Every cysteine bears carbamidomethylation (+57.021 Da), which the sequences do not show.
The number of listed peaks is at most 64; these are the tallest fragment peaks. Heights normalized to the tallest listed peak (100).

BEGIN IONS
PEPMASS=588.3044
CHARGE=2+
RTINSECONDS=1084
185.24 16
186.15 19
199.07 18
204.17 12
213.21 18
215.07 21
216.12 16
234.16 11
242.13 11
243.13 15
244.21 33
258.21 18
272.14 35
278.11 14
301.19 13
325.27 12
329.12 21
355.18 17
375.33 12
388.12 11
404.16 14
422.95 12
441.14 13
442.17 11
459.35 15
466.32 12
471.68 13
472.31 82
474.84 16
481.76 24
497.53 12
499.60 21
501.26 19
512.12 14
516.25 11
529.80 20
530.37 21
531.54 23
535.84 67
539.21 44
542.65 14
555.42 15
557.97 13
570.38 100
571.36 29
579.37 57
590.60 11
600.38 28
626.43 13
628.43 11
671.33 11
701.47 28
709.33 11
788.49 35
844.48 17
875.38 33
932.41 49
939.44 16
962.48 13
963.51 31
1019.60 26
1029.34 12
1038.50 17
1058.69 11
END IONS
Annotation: 375.33 y3 +SLR, 472.31 y4 +P, 600.38 y5 +Q, 701.47 y6 +T, 788.49 y7 +S, 875.38 y8 +S, 932.41 y9 +G, 1019.60 y10 +S, 539.21 y11 2+ +G, 244.21 b3 +VGS, 301.19 b4 +G, 388.12 b5 +S, 579.37 p-H2O 2+
Candidate sequences:
  VGSGSSTQPSLR (near certain, 99%)
Mods: none | Formula: C47H82N16O19 | Calculated monoisotopic mass: 1174.5942 Da | Error: +0.0 ppm | Intensity explained: 32% | Bonds covered: 9 of 11 | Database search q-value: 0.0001 | Taxon: Mus musculus

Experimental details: The sample material stems from Mus musculus. Recorded for this sample: material: oncogene-expressing (E1A, HRas G12V) mouse embryonic fibroblasts; genotype: control shRNA (Renilla); medium: DMEM with 10% FBS. The protease here was trypsin. Fragmentation was carried out by HCD, with Orbitrap Eclipse as the instrument. Low-resolution MS/MS; allow 0.5 m/z on fragment masses.